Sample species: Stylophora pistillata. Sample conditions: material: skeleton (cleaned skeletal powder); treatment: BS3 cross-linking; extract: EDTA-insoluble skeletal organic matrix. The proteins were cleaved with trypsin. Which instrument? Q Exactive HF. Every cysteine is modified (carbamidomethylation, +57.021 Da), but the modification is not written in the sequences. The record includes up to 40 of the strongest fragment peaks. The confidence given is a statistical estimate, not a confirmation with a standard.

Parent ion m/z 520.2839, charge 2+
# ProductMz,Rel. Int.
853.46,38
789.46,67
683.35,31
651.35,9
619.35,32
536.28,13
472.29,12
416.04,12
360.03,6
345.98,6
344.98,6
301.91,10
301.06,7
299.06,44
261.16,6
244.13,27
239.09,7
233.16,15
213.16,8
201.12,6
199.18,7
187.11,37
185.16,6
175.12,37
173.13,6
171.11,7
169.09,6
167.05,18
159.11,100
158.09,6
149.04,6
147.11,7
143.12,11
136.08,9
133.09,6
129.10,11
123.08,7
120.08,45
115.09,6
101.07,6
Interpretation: SVGLFTLM[Oxidation]R (99%)
PTMs: oxidation on M8
Calculated mass: 1038.5532 Da
Error: +0.0 ppm
Explained intensity: 68%
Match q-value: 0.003
Source protein: Alpha collagen-like protein (M1SUN7)
Protein positions: 18-26
Neutral mass: 1038.553 Da
Termini: one end was not made by the enzyme
Labelled peaks:
imm. F	120.08
int(GL-CO)	143.12
y1-NH3+	158.09
a2+	159.11
int(GL)	171.11
y1+	175.12
b2+	187.11
int(LF-CO)	233.16
b3+	244.13
int(LF)	261.16
y4-CH4SO+	472.29
y4+	536.28
y5-CH4SO+	619.35
y5+	683.35
y7-CH4SO+	789.46
y7+	853.46